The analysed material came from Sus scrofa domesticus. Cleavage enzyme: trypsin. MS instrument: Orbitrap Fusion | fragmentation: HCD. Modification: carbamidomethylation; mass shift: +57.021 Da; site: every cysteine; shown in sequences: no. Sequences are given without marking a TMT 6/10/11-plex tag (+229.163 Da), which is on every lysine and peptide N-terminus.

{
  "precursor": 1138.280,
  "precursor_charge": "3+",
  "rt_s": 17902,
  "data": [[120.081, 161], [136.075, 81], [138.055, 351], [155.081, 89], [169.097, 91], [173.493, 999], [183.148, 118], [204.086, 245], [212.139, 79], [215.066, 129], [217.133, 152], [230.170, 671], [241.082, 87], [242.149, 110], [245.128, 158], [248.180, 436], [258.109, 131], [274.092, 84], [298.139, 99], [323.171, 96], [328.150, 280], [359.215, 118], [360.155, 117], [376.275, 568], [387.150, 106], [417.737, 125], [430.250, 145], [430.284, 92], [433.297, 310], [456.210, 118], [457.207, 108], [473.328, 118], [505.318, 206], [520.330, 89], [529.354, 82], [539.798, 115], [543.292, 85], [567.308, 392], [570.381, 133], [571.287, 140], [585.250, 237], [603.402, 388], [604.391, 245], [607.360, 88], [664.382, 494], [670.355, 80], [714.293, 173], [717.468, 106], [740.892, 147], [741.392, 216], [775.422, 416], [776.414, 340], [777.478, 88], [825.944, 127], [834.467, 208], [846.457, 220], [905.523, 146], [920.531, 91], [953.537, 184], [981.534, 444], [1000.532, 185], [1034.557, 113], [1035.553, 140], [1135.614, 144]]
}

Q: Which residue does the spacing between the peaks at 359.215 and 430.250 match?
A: Between the peaks lies a gap of 71.035, matching alanine (A), for which the residue mass is 71.037.

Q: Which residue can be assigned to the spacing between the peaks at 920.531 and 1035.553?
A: The difference is 115.022, which corresponds to aspartate (D), residue mass 115.027.

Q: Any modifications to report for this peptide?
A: No, none.

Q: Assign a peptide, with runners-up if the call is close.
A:
1) EAHPGLFPPTFGAVAPFLADLDTTDGLGK, 0.99

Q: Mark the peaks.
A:
- y1 +K, 376.275
- y2 +G, 433.297
- y4 +GL, 603.402
- y7 +TTD, 920.531
- y8 +D, 1035.553
- y14²⁺, 846.457
- b1 +E, 359.215
- b2 +A, 430.250
- b3 +H, 567.308
- b6 +PGL, 834.467
- b6²⁺, 417.737
- b7 +F, 981.534
- b8²⁺ +P, 539.798
- b12²⁺, 740.892
- b13²⁺ +A, 776.414
- b14²⁺ +V, 825.944
- y3-NH3, 529.354
- a7, 953.537
- internal AVA, 242.149
- internal PPTFGA, 571.287
- imm. F, 120.081
- cleaved tag, 230.170
- b12²⁺ M+1, 741.392

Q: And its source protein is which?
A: Nidogen-1 (NID1, F1RGY5), residues 91 to 119; it is shared, with other genes numbering 33.

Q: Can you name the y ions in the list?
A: y1, y2, y4, y7, y8 and y14.

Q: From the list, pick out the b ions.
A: b1, b2, b3, b6, b7, b8, b12, b13 and b14.

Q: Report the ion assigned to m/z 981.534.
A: m/z 981.534: b7, the first 7 residues (EAHPGLF), charge 1+.